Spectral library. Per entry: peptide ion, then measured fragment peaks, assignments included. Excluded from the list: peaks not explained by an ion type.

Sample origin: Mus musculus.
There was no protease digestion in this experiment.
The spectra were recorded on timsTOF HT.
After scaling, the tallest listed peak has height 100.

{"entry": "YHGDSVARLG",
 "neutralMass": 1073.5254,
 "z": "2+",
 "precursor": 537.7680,
 "m_z": [273.132, 301.128, 302.136, 358.153, 416.263, 443.717, 456.239, 473.180, 500.251, 515.329, 528.767, 529.261, 560.211, 602.363, 717.390, 774.412, 911.466],
 "i": [9.3, 31.6, 1.5, 3.8, 2.2, 3.2, 78.6, 3.1, 2.1, 2.9, 6.9, 9.3, 2.4, 22.7, 13.4, 100.0, 2.6],
 "ion": ["a2", "b2", "int(DSV)", "b3", "y4", "b8 2+", "y9 2+", "b4", "b9 2+", "y5", "precursor-H2O 2+", "precursor-NH3 2+", "b5", "y6", "y7", "y8", "y9"]}
Reliability: firm

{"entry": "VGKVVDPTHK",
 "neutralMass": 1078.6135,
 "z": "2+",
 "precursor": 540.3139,
 "m_z": [267.179, 284.169, 285.190, 356.266, 366.248, 367.216, 384.261, 398.220, 453.264, 453.754, 455.333, 462.270, 464.262, 467.258, 481.775, 482.273, 483.331, 490.781, 531.312, 579.291, 597.301, 598.357, 678.359, 696.368, 777.422, 778.442, 795.435, 923.527, 933.513, 980.555],
 "i": [5.1, 9.8, 22.5, 10.1, 10.0, 2.4, 39.6, 3.7, 7.4, 3.3, 2.5, 28.3, 17.7, 2.3, 7.2, 100.0, 14.8, 46.9, 16.4, 5.7, 43.1, 40.4, 6.7, 65.1, 9.3, 2.4, 62.6, 3.9, 2.6, 5.1],
 "ion": ["b3-H2O", "y2", "b3", "a4", "b4-H2O", "y3-H2O", "b4", "y7 2+", "y8-H2O 2+", "y8-NH3 2+", "a5", "y8 2+", "y4-H2O", "b9 2+", "y9-H2O 2+", "y4", "b5", "y9 2+", "precursor-H2O 2+", "y5-H2O", "y5", "b6", "y6-H2O", "y6", "y7-H2O", "b8-H2O", "y7", "y8", "b9", "y9"]}
Reliability: firm